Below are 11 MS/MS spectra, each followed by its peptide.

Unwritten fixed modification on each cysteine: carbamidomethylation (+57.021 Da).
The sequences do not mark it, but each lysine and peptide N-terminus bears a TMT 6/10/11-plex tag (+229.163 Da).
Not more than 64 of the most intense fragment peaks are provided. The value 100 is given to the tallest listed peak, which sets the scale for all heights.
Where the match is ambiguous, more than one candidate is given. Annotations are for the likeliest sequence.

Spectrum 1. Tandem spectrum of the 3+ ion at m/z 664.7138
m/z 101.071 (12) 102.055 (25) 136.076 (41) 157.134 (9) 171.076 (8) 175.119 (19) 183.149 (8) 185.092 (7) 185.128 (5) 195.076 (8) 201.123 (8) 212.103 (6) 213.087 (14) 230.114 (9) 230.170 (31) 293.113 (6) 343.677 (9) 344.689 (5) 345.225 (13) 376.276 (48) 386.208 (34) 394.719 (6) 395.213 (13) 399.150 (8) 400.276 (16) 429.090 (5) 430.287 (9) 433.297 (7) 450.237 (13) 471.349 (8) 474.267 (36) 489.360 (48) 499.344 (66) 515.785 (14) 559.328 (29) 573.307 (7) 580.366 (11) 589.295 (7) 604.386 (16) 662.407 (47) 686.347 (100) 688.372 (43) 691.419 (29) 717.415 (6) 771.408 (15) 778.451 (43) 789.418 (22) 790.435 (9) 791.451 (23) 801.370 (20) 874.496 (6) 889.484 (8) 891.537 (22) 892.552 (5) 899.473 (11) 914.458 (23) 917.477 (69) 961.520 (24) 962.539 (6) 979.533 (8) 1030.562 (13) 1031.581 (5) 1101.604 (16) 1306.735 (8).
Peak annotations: 101.07 Q immonium | 102.06 E immonium | 230.17 intact tag | 376.28 y1 | 430.29 b2 | 471.35 y2-H2O | 489.36 y2 | 559.33 b3 | 604.39 y3 | 688.37 b4 | 691.42 y4 | 771.41 b5-H2O | 778.45 y5 | 789.42 b5 | 889.48 a6 | 891.54 y6 | 899.47 b6-H2O | 917.48 b6 | 1030.56 b7 | 1101.60 b8
ID: SLEETQLALSSDLK
ID confidence: high
Theoretical neutral mass: 1991.1192 Da | Bond coverage: 12 of 13

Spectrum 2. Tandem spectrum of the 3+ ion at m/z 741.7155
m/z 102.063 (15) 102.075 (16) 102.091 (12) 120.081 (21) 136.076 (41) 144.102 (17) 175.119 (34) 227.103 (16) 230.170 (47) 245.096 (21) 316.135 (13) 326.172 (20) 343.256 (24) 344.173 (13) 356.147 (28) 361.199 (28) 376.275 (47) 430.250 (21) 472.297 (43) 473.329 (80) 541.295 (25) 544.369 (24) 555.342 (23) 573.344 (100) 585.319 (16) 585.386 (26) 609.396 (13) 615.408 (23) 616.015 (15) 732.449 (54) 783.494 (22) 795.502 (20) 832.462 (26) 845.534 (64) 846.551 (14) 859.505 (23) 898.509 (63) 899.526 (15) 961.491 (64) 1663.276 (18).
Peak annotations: 120.08 F immonium | 175.12 y1 | 230.17 intact tag | 326.17 int PLD | 343.26 b1 | 344.17 y2-NH3 | 361.20 y2 | 472.30 b2 | 573.34 b3 | 585.32 y4-NH3 | 898.51 b6 | 961.49 y7-CH4SO
ID: LETPLDNSVEFM[+15.9949]QIWR
ID confidence: fairly high
Theoretical neutral mass: 2222.1244 Da | Bond coverage: 6 of 15

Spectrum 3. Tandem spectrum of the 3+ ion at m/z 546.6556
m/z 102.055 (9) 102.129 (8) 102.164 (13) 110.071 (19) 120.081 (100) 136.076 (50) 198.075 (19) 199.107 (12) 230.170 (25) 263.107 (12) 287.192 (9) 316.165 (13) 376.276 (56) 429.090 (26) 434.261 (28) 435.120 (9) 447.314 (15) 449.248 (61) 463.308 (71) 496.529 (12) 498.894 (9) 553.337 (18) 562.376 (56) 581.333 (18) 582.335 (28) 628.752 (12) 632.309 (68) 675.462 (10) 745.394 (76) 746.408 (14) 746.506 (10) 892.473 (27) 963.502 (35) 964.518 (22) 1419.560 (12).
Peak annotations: 102.06 E immonium | 120.08 F immonium | 230.17 intact tag | 376.28 y1 | 463.31 y2 | 562.38 y3 | 632.31 b4 | 675.46 y4 | 745.39 b5 | 746.51 y5 | 892.47 b6 | 963.50 b7
ID: TEGDIFAIVSK
ID confidence: high
Theoretical neutral mass: 1636.9442 Da | Bond coverage: 7 of 10

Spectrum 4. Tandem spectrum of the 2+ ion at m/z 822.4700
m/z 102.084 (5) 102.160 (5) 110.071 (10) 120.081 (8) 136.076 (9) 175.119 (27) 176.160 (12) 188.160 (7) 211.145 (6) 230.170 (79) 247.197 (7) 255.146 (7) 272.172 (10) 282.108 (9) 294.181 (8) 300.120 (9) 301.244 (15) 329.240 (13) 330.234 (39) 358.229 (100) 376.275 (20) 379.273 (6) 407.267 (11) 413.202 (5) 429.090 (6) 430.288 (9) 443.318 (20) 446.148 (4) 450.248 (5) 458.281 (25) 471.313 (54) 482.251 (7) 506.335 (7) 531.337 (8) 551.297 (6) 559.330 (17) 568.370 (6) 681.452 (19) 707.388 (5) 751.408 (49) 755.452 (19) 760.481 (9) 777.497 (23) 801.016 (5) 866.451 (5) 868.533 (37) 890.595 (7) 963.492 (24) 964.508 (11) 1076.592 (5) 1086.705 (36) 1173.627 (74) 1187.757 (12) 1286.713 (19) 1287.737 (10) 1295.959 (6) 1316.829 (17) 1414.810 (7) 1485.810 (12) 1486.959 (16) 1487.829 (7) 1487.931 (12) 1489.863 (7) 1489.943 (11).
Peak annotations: 120.08 F immonium | 175.12 y1 | 211.15 int LP | 230.17 intact tag | 282.11 int PDS-H2O | 300.12 int PDS | 330.23 a1 | 358.23 b1 | 413.20 int LPDS | 443.32 a2 | 450.25 y4 | 471.31 b2 | 482.25 y9²⁺ | 551.30 y5 | 568.37 b3 | 681.45 b4 | 751.41 y7 | 760.48 b5-H2O | 866.45 y8 | 963.49 y9 | 1076.59 y10 | 1173.63 y11 | 1286.71 y12
ID: QLPLPDSITGFAR
ID confidence: high
Theoretical neutral mass: 1642.9245 Da | Bond coverage: 9 of 12

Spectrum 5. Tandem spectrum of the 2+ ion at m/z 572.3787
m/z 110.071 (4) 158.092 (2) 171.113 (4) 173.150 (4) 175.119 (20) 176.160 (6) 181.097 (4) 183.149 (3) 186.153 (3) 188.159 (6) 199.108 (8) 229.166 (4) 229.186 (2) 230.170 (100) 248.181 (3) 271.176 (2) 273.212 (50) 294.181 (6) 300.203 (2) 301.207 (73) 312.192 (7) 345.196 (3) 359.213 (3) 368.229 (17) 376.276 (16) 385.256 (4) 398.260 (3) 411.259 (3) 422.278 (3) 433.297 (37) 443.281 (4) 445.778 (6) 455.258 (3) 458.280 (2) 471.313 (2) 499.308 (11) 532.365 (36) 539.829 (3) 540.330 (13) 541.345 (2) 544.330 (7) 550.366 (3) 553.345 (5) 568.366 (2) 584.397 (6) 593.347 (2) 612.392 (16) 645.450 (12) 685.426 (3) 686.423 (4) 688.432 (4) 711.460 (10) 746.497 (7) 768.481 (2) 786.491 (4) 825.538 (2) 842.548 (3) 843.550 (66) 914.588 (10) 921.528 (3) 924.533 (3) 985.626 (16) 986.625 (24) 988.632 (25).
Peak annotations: 171.11 int PT-CO | 181.10 int PT-H2O | 199.11 int PT | 230.17 intact tag | 273.21 a1 | 294.18 int PTI-H2O | 301.21 b1 | 312.19 int PTI | 376.28 y1 | 398.26 b2 | 411.26 int PTIV | 422.28 y6²⁺ | 433.30 y2 | 471.31 a3 | 499.31 b3 | 532.37 y3 | 584.40 a4 | 612.39 b4 | 645.45 y4 | 711.46 b5 | 746.50 y5 | 768.48 b6 | 825.54 y6-H2O | 843.55 y6
ID: APTIVGK
ID confidence: high
Theoretical neutral mass: 1142.7429 Da | Bond coverage: 6 of 6

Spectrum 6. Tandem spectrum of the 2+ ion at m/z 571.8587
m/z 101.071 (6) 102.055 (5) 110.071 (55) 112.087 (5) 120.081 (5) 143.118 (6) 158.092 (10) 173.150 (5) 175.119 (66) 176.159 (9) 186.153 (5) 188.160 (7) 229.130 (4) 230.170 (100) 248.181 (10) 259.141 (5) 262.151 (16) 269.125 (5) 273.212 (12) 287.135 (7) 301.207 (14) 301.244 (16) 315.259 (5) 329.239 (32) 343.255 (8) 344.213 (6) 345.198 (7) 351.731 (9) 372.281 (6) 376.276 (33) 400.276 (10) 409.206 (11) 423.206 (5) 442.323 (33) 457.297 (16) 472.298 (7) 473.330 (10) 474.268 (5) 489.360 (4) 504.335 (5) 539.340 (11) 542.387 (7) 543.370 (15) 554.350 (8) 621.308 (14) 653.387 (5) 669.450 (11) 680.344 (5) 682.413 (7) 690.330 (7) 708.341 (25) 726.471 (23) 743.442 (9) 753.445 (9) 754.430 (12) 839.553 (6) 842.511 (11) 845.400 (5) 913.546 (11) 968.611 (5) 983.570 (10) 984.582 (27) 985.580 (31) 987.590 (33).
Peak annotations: 102.06 E immonium | 112.09 R-NH3 immonium | 158.09 y1-NH3 | 175.12 y1 | 230.17 intact tag | 273.21 a1 | 287.14 y2-NH3 | 301.21 b1 | 372.28 a2 | 400.28 b2 | 457.30 b3 | 474.27 y4 | 669.45 b5 | 726.47 b6 | 743.44 y7 | 839.55 b7 | 842.51 y8
ID: AVGIVGIER
ID confidence: high
Theoretical neutral mass: 1141.7022 Da | Bond coverage: 7 of 8

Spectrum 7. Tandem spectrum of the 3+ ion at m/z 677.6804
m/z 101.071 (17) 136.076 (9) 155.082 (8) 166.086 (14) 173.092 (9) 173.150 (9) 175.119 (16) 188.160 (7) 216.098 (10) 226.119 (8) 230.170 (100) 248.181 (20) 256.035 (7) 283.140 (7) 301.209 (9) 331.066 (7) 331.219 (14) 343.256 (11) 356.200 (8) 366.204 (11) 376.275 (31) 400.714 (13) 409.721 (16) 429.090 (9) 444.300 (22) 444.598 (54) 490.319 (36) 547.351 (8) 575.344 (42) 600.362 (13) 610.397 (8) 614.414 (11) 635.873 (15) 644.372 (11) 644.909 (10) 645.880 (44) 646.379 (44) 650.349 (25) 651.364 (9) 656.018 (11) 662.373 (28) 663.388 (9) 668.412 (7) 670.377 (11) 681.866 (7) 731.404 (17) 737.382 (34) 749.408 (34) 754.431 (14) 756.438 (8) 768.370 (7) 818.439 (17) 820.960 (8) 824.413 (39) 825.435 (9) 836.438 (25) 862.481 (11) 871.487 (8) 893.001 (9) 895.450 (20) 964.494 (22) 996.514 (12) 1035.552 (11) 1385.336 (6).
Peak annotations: 101.07 Q immonium | 155.08 int AT-H2O | 173.09 int AT | 216.10 int SQ | 230.17 intact tag | 331.22 b1 | 376.28 y1 | 444.30 b2 | 490.32 y2 | 547.35 a3 | 575.34 b3 | 644.37 b4-H2O | 650.35 y3 | 662.37 b4 | 731.40 b5-H2O | 737.38 y4 | 749.41 b5 | 824.41 y5 | 836.44 b6 | 895.45 y6 | 964.49 b7
ID: TLMSSSQATASSCNK
ID confidence: high
Theoretical neutral mass: 2030.0178 Da | Bond coverage: 13 of 14

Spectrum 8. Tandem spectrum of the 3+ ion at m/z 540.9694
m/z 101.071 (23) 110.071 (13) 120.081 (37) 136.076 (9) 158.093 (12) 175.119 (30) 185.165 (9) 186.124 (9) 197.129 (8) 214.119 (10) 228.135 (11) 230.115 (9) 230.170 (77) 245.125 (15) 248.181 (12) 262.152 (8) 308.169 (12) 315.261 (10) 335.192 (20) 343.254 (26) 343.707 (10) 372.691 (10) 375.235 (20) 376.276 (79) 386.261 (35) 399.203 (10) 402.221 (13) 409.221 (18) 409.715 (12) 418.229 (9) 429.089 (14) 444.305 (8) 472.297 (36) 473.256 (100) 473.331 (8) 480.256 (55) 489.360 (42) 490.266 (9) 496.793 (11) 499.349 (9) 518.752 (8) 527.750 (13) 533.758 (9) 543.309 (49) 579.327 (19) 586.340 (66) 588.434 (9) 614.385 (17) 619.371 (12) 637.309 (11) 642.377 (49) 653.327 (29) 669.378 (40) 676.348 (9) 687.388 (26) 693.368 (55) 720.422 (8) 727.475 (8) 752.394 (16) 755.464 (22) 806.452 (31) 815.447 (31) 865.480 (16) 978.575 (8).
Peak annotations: 101.07 Q immonium | 120.08 F immonium | 158.09 y1-NH3 | 175.12 y1 | 230.17 intact tag | 245.13 y2-NH3 | 262.15 y2 | 402.22 b2 | 409.22 y3 | 473.26 b3 | 480.26 y4 | 579.33 y5 | 586.34 b4 | 669.38 b5-H2O | 676.35 y6-NH3 | 687.39 b5 | 693.37 y6 | 806.45 y7 | 815.45 b6
ID: DGALTQLNVAFSR
ID confidence: high
Theoretical neutral mass: 1619.8834 Da | Bond coverage: 11 of 12

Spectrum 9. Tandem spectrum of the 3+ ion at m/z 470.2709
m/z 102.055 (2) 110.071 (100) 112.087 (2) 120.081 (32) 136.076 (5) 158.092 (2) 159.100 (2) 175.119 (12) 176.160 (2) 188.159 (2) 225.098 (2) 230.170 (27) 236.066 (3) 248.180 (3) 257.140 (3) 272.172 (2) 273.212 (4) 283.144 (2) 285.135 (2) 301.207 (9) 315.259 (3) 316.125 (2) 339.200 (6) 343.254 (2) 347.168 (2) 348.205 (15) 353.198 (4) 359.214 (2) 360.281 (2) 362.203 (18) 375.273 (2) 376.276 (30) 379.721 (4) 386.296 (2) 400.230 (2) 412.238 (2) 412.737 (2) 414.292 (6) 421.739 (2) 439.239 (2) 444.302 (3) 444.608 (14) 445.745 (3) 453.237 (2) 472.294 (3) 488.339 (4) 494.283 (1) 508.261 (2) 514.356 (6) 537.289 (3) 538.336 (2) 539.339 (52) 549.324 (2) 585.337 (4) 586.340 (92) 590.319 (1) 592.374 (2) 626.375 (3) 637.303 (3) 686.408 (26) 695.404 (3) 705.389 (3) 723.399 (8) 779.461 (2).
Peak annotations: 110.07 H immonium | 120.08 F immonium | 136.08 Y immonium | 230.17 intact tag | 257.14 int HF-CO | 273.21 a1 | 285.14 int HF | 301.21 b1 | 353.20 b5-H2O²⁺ | 362.20 b5²⁺ | 376.28 y1 | 386.30 a2 | 412.24 y4²⁺ | 414.29 b2 | 508.26 b7-H2O²⁺ | 539.34 y2 | 586.34 b4 | 686.41 y3 | 695.40 a5 | 705.39 b5-H2O | 723.40 b5
ID: AIGDHFYK
ID confidence: high
Theoretical neutral mass: 1407.7916 Da | Bond coverage: 6 of 7

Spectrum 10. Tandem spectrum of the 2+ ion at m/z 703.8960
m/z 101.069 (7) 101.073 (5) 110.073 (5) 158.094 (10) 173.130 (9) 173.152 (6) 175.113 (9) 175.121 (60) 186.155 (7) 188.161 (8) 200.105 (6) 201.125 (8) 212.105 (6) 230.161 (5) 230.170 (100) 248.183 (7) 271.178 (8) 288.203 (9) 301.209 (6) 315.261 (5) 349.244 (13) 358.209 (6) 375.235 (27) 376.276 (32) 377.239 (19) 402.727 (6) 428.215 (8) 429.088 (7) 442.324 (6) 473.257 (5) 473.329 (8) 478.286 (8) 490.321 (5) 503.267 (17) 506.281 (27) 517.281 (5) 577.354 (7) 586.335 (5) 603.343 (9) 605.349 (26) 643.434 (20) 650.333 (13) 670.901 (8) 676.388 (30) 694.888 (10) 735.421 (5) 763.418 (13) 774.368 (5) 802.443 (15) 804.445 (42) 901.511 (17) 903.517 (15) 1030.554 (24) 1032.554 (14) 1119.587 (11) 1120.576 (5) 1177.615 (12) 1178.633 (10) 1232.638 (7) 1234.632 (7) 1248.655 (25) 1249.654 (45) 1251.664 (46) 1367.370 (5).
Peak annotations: 158.09 y1-NH3 | 173.13 int SL-CO | 175.12 y1 | 200.11 int AQ | 201.13 int SL | 230.17 intact tag | 271.18 y2-NH3 | 288.20 y2 | 349.24 a1 | 358.21 y3-NH3 | 375.24 y3 | 377.24 b1 | 428.22 int EVAQ | 478.29 a2 | 506.28 b2 | 577.35 a3 | 603.34 y5 | 605.35 b3 | 676.39 b4 | 694.89 parent-H2O²⁺ | 802.44 y7 | 804.45 b5 | 901.51 y8 | 903.52 b6 | 1030.55 y9 | 1032.55 b7 | 1119.59 b8
ID: FEVAQVESLR
ID confidence: high
Theoretical neutral mass: 1405.7768 Da | Bond coverage: 9 of 9

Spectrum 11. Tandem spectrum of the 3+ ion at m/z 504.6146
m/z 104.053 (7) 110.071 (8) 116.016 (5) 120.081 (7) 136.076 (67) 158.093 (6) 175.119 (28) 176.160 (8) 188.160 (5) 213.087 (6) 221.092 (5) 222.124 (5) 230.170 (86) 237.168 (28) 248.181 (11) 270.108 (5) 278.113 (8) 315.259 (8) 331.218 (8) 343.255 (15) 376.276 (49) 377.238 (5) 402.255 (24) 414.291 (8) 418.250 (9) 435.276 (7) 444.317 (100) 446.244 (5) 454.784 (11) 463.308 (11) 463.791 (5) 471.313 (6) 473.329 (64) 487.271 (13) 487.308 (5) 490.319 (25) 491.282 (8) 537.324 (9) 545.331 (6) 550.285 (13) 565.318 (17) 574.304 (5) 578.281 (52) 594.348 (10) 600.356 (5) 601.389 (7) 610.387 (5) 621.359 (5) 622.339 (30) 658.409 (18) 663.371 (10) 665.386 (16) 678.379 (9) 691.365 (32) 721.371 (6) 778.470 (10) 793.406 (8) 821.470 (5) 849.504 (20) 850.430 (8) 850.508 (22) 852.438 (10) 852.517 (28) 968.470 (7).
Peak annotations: 136.08 Y immonium | 230.17 intact tag | 237.17 y2²⁺ | 278.11 int YGG | 376.28 y1 | 418.25 b2 | 473.33 y2 | 550.29 a3 | 578.28 b3 | 601.39 y4 | 658.41 y5 | 663.37 a4 | 691.37 b4 | 821.47 y6 | 968.47 b7
ID: STCIYGGAPK
ID confidence: high
Theoretical neutral mass: 1510.8219 Da | Bond coverage: 8 of 9

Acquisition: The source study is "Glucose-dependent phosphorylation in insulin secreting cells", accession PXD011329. In terms of species, the sample is from Rattus norvegicus. Digested with trypsin. Data acquired on LTQ Orbitrap Elite.